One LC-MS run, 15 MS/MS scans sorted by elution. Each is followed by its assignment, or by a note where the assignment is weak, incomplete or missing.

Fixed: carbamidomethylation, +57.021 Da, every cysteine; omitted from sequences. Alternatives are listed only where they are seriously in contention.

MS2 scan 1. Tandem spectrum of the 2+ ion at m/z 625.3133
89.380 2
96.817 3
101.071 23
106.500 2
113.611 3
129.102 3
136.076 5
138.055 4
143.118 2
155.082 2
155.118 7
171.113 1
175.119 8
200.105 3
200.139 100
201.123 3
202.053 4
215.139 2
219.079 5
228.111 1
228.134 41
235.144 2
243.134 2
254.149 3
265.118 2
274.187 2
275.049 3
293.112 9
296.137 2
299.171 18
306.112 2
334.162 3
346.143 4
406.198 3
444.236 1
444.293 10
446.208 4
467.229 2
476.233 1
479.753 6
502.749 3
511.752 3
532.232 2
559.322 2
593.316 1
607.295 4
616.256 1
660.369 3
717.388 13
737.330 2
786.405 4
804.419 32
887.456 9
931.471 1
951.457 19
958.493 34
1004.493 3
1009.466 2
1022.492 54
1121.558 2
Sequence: unknown
Measured neutral mass: 1248.612 Da

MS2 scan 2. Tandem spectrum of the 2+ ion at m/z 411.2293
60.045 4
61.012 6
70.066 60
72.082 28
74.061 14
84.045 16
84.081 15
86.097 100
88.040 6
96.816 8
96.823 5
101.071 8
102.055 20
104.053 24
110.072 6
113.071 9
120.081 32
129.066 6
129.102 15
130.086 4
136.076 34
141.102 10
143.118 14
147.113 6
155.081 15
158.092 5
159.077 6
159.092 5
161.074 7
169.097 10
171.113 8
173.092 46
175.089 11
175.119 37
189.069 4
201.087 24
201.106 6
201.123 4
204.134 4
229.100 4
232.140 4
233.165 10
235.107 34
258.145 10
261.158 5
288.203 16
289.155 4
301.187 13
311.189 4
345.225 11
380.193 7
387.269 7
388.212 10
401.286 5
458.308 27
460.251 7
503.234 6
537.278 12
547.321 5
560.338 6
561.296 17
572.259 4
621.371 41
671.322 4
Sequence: AEYGLLR
Probability: 0.80
Measured neutral mass: 820.444 Da
Fragment annotation:
60.045 4 ?
61.012 6 ?
70.066 60 ?
72.082 28 ?
74.061 14 ?
84.045 16 imm(E-H2O)
84.081 15 ?
86.097 100 imm(L/I)
88.040 6 ?
96.816 8 ?
96.823 5 ?
101.071 8 ?
102.055 20 imm(E)
104.053 24 ?
110.072 6 ?
113.071 9 ?
120.081 32 ?
129.066 6 ?
129.102 15 ?
130.086 4 ?
136.076 34 imm(Y)
141.102 10 ?
143.118 14 ?
147.113 6 ?
155.081 15 ?
158.092 5 y1-NH3
159.077 6 ?
159.092 5 ?
161.074 7 ?
169.097 10 ?
171.113 8 ?
173.092 46 a2
175.089 11 ?
175.119 37 y1
189.069 4 ?
201.087 24 b2
201.106 6 ?
201.123 4 ?
204.134 4 ?
229.100 4 ?
232.140 4 ?
233.165 10 ?
235.107 34 ?
258.145 10 ?
261.158 5 ?
288.203 16 y2
289.155 4 ?
301.187 13 ?
311.189 4 y5++
345.225 11 ?
380.193 7 ?
387.269 7 ?
388.212 10 ?
401.286 5 y3
458.308 27 y4
460.251 7 ?
503.234 6 ?
537.278 12 ?
547.321 5 ?
560.338 6 ?
561.296 17 ?
572.259 4 ?
621.371 41 y5
671.322 4 ?

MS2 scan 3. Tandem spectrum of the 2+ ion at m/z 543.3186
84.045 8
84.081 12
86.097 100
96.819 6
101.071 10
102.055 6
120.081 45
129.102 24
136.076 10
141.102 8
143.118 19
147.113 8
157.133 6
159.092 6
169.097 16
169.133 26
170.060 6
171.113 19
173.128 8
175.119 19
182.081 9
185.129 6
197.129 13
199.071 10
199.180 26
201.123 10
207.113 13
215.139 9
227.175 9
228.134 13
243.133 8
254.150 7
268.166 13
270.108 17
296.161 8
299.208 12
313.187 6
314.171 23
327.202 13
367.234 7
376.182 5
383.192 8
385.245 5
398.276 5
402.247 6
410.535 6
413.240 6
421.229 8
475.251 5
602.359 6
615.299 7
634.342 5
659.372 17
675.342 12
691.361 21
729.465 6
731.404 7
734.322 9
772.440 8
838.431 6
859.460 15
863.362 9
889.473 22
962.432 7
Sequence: LIQESLGGIR
Probability: 0.85
PTMs: none
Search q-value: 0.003
Measured neutral mass: 1084.623 Da
Residues the ladder does not order: S5-L6, G7-I9
Fragment annotation:
84.045 8 imm(E-H2O)
84.081 12 ?
86.097 100 imm(L/I)
96.819 6 ?
101.071 10 imm(Q)
102.055 6 imm(E)
120.081 45 ?
129.102 24 ?
136.076 10 ?
141.102 8 ?
143.118 19 ?
147.113 8 ?
157.133 6 ?
159.092 6 ?
169.097 16 ?
169.133 26 ?
170.060 6 ?
171.113 19 ?
173.128 8 ?
175.119 19 y1
182.081 9 ?
185.129 6 ?
197.129 13 ?
199.071 10 ?
199.180 26 a2
201.123 10 ?
207.113 13 ?
215.139 9 ?
227.175 9 b2
228.134 13 internal-LGG
243.133 8 ?
254.150 7 ?
268.166 13 ?
270.108 17 ?
296.161 8 ?
299.208 12 ?
313.187 6 ?
314.171 23 ?
327.202 13 ?
367.234 7 ?
376.182 5 ?
383.192 8 ?
385.245 5 ?
398.276 5 ?
402.247 6 y4
410.535 6 ?
413.240 6 ?
421.229 8 y8-H2O++
475.251 5 ?
602.359 6 y6
615.299 7 ?
634.342 5 ?
659.372 17 ?
675.342 12 ?
691.361 21 ?
729.465 6 ?
731.404 7 y7
734.322 9 ?
772.440 8 ?
838.431 6 ?
859.460 15 y8
863.362 9 ?
889.473 22 ?
962.432 7 ?

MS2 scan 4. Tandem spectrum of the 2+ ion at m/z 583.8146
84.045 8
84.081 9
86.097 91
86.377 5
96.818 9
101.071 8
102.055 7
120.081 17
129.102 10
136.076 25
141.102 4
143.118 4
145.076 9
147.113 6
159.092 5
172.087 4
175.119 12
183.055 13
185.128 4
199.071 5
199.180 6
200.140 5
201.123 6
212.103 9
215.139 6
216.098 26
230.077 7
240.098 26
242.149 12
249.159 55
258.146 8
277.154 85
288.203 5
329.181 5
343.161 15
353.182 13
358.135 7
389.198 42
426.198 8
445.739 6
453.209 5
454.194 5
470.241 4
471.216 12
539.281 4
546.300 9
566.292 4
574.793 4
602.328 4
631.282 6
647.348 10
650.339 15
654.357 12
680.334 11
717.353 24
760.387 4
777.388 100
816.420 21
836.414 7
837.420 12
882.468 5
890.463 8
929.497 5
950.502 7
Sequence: YLIPGGSGGAFK
Probability: 0.75
Measured neutral mass: 1165.615 Da
Fragment annotation:
84.045 8 ?
84.081 9 imm(K-NH3)
86.097 91 imm(L/I)
86.377 5 ?
96.818 9 ?
101.071 8 ?
102.055 7 ?
120.081 17 imm(F)
129.102 10 y1-H2O
136.076 25 imm(Y)
141.102 4 ?
143.118 4 ?
145.076 9 ?
147.113 6 y1
159.092 5 ?
172.087 4 ?
175.119 12 ?
183.055 13 ?
185.128 4 ?
199.071 5 ?
199.180 6 ?
200.140 5 ?
201.123 6 ?
212.103 9 internal-PGG
215.139 6 ?
216.098 26 ?
230.077 7 ?
240.098 26 ?
242.149 12 ?
249.159 55 a2
258.146 8 ?
277.154 85 b2
288.203 5 ?
329.181 5 ?
343.161 15 ?
353.182 13 ?
358.135 7 ?
389.198 42 y9++
426.198 8 ?
445.739 6 y10++
453.209 5 ?
454.194 5 ?
470.241 4 ?
471.216 12 ?
539.281 4 ?
546.300 9 ?
566.292 4 y6
574.793 4 ?
602.328 4 ?
631.282 6 ?
647.348 10 ?
650.339 15 ?
654.357 12 ?
680.334 11 y8
717.353 24 ?
760.387 4 ?
777.388 100 y9
816.420 21 ?
836.414 7 ?
837.420 12 ?
882.468 5 ?
890.463 8 ?
929.497 5 ?
950.502 7 ?

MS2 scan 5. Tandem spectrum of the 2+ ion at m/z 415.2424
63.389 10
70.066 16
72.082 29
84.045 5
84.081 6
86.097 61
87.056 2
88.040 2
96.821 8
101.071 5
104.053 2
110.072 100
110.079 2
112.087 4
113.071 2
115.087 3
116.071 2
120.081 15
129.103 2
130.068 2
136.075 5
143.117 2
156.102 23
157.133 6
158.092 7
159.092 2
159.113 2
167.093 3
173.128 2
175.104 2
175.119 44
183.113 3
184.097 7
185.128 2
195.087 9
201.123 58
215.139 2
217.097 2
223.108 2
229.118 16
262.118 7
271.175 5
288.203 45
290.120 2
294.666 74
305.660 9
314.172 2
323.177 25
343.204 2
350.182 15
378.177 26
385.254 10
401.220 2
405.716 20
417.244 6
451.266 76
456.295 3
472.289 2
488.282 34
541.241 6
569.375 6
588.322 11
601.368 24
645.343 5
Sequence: DLIAEIR
Probability: 0.75
Measured neutral mass: 828.470 Da
Fragment annotation:
63.389 10 ?
70.066 16 ?
72.082 29 ?
84.045 5 imm(E-H2O)
84.081 6 ?
86.097 61 imm(L/I)
87.056 2 ?
88.040 2 a1
96.821 8 ?
101.071 5 ?
104.053 2 ?
110.072 100 ?
110.079 2 ?
112.087 4 imm(R-NH3)
113.071 2 ?
115.087 3 ?
116.071 2 ?
120.081 15 ?
129.103 2 ?
130.068 2 ?
136.075 5 ?
143.117 2 ?
156.102 23 ?
157.133 6 ?
158.092 7 y1-NH3
159.092 2 ?
159.113 2 ?
167.093 3 ?
173.128 2 ?
175.104 2 ?
175.119 44 y1
183.113 3 ?
184.097 7 ?
185.128 2 ?
195.087 9 ?
201.123 58 a2
215.139 2 ?
217.097 2 ?
223.108 2 ?
229.118 16 b2
262.118 7 ?
271.175 5 y2-NH3
288.203 45 y2
290.120 2 ?
294.666 74 ?
305.660 9 ?
314.172 2 internal-IAE
323.177 25 ?
343.204 2 ?
350.182 15 ?
378.177 26 ?
385.254 10 ?
401.220 2 ?
405.716 20 ?
417.244 6 y3
451.266 76 ?
456.295 3 ?
472.289 2 ?
488.282 34 y4
541.241 6 ?
569.375 6 ?
588.322 11 ?
601.368 24 y5
645.343 5 ?

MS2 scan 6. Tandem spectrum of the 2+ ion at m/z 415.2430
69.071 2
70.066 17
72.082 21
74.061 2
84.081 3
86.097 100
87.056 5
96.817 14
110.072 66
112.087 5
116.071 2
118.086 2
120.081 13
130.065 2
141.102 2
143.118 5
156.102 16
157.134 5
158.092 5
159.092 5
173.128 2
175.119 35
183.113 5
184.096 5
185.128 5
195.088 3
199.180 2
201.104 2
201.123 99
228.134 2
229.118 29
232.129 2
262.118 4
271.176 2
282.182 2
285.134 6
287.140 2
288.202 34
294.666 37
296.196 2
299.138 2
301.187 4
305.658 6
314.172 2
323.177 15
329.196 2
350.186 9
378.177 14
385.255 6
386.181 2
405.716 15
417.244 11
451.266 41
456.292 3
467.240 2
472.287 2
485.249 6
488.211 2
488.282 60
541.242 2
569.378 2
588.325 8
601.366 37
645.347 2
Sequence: DLIAEIR
Probability: 0.80
Measured neutral mass: 828.471 Da
Fragment annotation:
69.071 2 ?
70.066 17 ?
72.082 21 ?
74.061 2 ?
84.081 3 ?
86.097 100 imm(L/I)
87.056 5 ?
96.817 14 ?
110.072 66 ?
112.087 5 imm(R-NH3)
116.071 2 ?
118.086 2 ?
120.081 13 ?
130.065 2 ?
141.102 2 ?
143.118 5 ?
156.102 16 ?
157.134 5 internal-IA-CO
158.092 5 y1-NH3
159.092 5 ?
173.128 2 ?
175.119 35 y1
183.113 5 ?
184.096 5 ?
185.128 5 internal-IA
195.088 3 ?
199.180 2 ?
201.104 2 ?
201.123 99 a2
228.134 2 ?
229.118 29 b2
232.129 2 ?
262.118 4 ?
271.176 2 y2-NH3
282.182 2 ?
285.134 6 ?
287.140 2 ?
288.202 34 y2
294.666 37 ?
296.196 2 ?
299.138 2 ?
301.187 4 y5++
305.658 6 ?
314.172 2 internal-IAE
323.177 15 ?
329.196 2 ?
350.186 9 ?
378.177 14 ?
385.255 6 ?
386.181 2 ?
405.716 15 ?
417.244 11 y3
451.266 41 ?
456.292 3 ?
467.240 2 ?
472.287 2 ?
485.249 6 ?
488.211 2 ?
488.282 60 y4
541.242 2 ?
569.378 2 ?
588.325 8 ?
601.366 37 y5
645.347 2 ?

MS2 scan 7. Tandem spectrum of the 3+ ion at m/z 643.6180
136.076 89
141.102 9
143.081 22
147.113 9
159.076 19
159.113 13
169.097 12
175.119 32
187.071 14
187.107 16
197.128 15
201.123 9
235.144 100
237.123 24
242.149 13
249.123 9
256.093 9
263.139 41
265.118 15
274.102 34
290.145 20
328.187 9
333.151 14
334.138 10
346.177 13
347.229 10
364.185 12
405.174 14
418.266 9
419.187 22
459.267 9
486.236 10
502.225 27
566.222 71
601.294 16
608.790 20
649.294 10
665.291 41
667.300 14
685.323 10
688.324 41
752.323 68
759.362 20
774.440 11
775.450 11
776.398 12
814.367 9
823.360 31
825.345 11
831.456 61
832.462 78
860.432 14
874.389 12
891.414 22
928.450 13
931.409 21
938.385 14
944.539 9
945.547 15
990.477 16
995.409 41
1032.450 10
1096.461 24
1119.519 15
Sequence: not identified
Measured neutral mass: 1927.832 Da
Part of the spectrum fits: YVTYSAFTGDASVM[+15.9949]EDR, 3+, precursor 643.28. Ions: y1 175.119, b2 263.139, y2 290.145, b3 364.185, y3 419.187, y4 566.222, y5 665.291, b6 685.323, y6 752.323, y7 823.360, y8 938.385, y9 995.409, y10 1096.461

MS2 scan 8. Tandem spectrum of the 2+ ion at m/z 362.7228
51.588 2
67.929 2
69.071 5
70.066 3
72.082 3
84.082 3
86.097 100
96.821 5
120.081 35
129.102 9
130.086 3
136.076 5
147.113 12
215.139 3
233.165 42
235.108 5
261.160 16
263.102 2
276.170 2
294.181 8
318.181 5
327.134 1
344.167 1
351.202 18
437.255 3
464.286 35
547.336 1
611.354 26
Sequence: unidentified
Measured neutral mass: 723.431 Da

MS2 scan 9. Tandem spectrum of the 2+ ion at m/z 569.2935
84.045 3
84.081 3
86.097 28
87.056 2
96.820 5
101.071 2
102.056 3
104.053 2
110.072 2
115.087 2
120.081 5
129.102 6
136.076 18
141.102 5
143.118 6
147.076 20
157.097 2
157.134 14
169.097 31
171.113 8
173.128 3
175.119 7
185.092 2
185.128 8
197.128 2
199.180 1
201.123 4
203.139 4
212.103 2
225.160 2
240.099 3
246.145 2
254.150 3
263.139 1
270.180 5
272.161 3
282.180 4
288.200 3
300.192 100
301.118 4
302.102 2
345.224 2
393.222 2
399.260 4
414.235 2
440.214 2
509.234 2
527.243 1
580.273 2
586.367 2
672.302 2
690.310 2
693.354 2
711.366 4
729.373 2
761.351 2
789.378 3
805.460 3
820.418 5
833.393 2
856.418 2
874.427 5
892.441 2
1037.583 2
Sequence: not identified
Measured neutral mass: 1136.572 Da

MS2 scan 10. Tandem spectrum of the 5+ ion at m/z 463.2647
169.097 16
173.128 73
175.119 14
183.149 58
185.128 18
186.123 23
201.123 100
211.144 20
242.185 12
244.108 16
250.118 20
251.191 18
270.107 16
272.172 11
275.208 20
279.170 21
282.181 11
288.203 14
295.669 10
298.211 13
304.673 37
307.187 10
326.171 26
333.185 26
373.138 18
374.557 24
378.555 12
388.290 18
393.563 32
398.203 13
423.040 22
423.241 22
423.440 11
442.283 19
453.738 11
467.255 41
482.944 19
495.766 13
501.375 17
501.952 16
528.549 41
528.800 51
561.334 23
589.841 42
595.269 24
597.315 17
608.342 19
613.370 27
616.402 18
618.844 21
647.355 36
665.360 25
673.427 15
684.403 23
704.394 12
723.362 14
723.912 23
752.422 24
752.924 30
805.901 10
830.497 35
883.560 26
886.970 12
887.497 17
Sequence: unassigned
Measured neutral mass: 2311.287 Da

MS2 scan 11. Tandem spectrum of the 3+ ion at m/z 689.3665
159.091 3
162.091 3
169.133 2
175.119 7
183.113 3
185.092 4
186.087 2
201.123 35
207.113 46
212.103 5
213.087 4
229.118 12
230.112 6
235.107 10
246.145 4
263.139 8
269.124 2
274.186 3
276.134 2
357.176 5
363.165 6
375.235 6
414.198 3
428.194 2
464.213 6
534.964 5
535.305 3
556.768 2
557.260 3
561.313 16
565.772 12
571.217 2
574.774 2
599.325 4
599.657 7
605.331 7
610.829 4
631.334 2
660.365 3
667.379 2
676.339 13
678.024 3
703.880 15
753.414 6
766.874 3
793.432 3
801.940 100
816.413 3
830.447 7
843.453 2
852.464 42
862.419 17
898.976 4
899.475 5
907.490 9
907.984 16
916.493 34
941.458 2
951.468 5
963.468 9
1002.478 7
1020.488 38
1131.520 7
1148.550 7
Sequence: SFQTPVSVLRPFNTYGPR
Probability: 0.99
PTMs: none
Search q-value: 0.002
Measured neutral mass: 2065.078 Da
Residues the ladder does not order: S1-F2, L9-R10, P11-P17
Fragment annotation:
159.091 3 ?
162.091 3 ?
169.133 2 ?
175.119 7 y1
183.113 3 ?
185.092 4 ?
186.087 2 ?
201.123 35 ?
207.113 46 a2
212.103 5 internal-QT-H2O
213.087 4 ?
229.118 12 ?
230.112 6 internal-QT
235.107 10 b2
246.145 4 ?
263.139 8 ?
269.124 2 ?
274.186 3 ?
276.134 2 internal-FQ
357.176 5 ?
363.165 6 b3
375.235 6 ?
414.198 3 ?
428.194 2 ?
464.213 6 b4
534.964 5 ?
535.305 3 ?
556.768 2 ?
557.260 3 ?
561.313 16 ?
565.772 12 ?
571.217 2 ?
574.774 2 ?
599.325 4 ?
599.657 7 ?
605.331 7 ?
610.829 4 y10++
631.334 2 ?
660.365 3 y11++
667.379 2 ?
676.339 13 ?
678.024 3 ?
703.880 15 y12++
753.414 6 y13++
766.874 3 ?
793.432 3 y14-NH3++
801.940 100 y14++
816.413 3 ?
830.447 7 ?
843.453 2 y15-H2O++
852.464 42 y15++
862.419 17 ?
898.976 4 ?
899.475 5 ?
907.490 9 y16-H2O++
907.984 16 y16-NH3++
916.493 34 y16++
941.458 2 ?
951.468 5 y8
963.468 9 ?
1002.478 7 ?
1020.488 38 ?
1131.520 7 ?
1148.550 7 ?

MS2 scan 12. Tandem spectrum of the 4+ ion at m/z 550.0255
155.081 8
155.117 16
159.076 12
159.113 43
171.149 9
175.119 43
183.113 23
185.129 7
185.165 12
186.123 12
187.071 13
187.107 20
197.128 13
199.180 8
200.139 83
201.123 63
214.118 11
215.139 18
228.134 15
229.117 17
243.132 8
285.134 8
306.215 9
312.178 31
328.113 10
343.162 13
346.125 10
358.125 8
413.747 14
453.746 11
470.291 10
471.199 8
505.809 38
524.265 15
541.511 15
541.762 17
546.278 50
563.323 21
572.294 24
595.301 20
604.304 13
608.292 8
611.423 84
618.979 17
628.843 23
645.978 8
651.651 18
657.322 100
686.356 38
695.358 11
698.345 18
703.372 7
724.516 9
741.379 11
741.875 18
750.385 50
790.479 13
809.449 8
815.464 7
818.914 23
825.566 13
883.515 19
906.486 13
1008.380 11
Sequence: NIDAFHQDMDALGILRPDR
Probability: 0.99
PTMs: none
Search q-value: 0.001
Measured neutral mass: 2196.073 Da
Residues the ladder does not order: N1-I2, G13-R16, P17-D18
Fragment annotation:
155.081 8 ?
155.117 16 ?
159.076 12 internal-DA-CO
159.113 43 ?
171.149 9 ?
175.119 43 y1
183.113 23 ?
185.129 7 internal-AL
185.165 12 ?
186.123 12 ?
187.071 13 internal-DA
187.107 20 ?
197.128 13 ?
199.180 8 ?
200.139 83 a2
201.123 63 internal-ID-CO
214.118 11 ?
215.139 18 ?
228.134 15 b2
229.117 17 internal-ID
243.132 8 ?
285.134 8 internal-FH
306.215 9 ?
312.178 31 ?
328.113 10 ?
343.162 13 b3
346.125 10 ?
358.125 8 ?
413.747 14 y7++
453.746 11 ?
470.291 10 y8++
471.199 8 internal-DAFH
505.809 38 y9++
524.265 15 ?
541.511 15 ?
541.762 17 ?
546.278 50 y14+++
563.323 21 y10++
572.294 24 ?
595.301 20 y15+++
604.304 13 b16+++
608.292 8 ?
611.423 84 ?
618.979 17 y16+++
628.843 23 y11++
645.978 8 ?
651.651 18 ?
657.322 100 y17+++
686.356 38 y12++
695.358 11 ?
698.345 18 ?
703.372 7 ?
724.516 9 ?
741.379 11 y13-H2O++
741.875 18 y13-NH3++
750.385 50 y13++
790.479 13 ?
809.449 8 ?
815.464 7 ?
818.914 23 y14++
825.566 13 ?
883.515 19 ?
906.486 13 ?
1008.380 11 ?

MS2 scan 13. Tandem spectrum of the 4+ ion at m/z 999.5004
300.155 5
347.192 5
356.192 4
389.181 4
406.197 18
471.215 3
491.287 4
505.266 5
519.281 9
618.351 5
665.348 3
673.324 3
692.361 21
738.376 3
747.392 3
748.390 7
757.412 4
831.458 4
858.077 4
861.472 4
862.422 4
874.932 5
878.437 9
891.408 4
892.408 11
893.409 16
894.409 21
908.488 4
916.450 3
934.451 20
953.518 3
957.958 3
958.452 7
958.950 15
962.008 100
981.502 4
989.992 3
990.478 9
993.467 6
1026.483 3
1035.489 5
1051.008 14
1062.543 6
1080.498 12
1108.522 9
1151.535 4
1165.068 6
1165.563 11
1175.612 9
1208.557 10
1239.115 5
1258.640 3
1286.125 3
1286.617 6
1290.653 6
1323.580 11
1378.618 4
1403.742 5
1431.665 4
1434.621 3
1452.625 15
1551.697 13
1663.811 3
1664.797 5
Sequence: unassigned
Measured neutral mass: 3993.972 Da

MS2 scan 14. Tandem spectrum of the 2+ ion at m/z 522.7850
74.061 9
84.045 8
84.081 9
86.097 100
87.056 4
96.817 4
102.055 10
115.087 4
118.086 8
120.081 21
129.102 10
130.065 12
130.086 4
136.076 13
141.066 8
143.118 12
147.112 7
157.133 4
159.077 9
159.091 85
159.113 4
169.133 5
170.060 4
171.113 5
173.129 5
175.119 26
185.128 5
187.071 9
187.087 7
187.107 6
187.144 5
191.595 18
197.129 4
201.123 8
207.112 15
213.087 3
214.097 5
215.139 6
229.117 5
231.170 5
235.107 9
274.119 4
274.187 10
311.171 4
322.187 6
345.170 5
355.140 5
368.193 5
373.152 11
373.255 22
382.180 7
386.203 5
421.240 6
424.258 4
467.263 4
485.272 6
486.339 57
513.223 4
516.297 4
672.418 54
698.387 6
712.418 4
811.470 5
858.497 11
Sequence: unknown
Measured neutral mass: 1043.555 Da

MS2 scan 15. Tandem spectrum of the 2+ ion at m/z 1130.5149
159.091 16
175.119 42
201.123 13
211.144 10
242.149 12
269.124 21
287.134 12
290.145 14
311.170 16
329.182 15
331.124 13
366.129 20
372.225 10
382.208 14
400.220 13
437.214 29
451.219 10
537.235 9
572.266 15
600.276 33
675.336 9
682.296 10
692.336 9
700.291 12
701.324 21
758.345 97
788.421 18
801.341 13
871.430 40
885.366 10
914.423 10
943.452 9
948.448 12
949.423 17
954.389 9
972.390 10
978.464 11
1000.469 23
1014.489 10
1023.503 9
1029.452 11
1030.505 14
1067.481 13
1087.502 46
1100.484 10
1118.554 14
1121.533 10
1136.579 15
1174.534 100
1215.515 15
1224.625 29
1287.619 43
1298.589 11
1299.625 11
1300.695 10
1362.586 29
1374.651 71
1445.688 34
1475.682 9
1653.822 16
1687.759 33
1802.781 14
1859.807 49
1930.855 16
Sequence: unassigned
Measured neutral mass: 2259.015 Da

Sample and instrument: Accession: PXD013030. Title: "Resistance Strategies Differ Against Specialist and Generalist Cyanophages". Sample details: organism: Synechococcus; treatment: uninfected. The proteins were cleaved with trypsin. Peptides were fragmented with HCD and the spectra were recorded on Q Exactive.